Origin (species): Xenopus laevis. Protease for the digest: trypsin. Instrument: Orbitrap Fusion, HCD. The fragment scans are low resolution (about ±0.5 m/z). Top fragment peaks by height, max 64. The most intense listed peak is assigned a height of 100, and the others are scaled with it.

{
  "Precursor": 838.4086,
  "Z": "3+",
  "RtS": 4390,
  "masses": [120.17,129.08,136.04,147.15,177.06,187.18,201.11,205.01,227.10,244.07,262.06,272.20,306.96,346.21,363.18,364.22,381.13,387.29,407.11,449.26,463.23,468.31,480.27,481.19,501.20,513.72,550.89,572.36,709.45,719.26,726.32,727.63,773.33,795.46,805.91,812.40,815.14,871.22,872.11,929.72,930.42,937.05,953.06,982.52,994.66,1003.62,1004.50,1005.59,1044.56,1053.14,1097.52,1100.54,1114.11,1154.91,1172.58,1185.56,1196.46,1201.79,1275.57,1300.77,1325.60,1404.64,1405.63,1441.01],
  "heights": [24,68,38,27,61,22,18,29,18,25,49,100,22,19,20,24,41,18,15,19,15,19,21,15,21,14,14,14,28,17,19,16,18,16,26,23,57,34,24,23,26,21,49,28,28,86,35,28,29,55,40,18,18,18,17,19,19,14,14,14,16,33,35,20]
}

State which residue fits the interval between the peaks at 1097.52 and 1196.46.
They sit 98.94 apart, and that matches valine (V) (residue mass 99.07).

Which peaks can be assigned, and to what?
120.17 -> imm. F, 129.08 -> y1-H2O, 136.04 -> imm. Y, 147.15 -> y1, 177.06 -> a2, 187.18 -> b2-H2O, 205.01 -> b2, 244.07 -> b3-H2O, 262.06 -> b3, 363.18 -> y3-H2O, 364.22 -> y3-NH3, 381.13 -> y3, 480.27 -> a5, 709.45 -> y6, 805.91 -> y15-H2O++, 815.14 -> y15++, 871.22 -> y16++, 953.06 -> y17++, 982.52 -> y9, 994.66 -> y18-H2O++, 1003.62 -> y18++, 1053.14 -> y19++, 1097.52 -> y10, 1154.91 -> y21++, 1196.46 -> y11, 1325.60 -> y12

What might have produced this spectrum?
GFGFVTYLSTDEVDAAMTARPHK (99%)

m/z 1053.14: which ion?
The m/z 1053.14 peak is y19++, meaning the last 19 residues (VTYLSTDEVDAAMTARPHK), charge 2+.

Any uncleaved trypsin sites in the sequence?
No missed cleavages.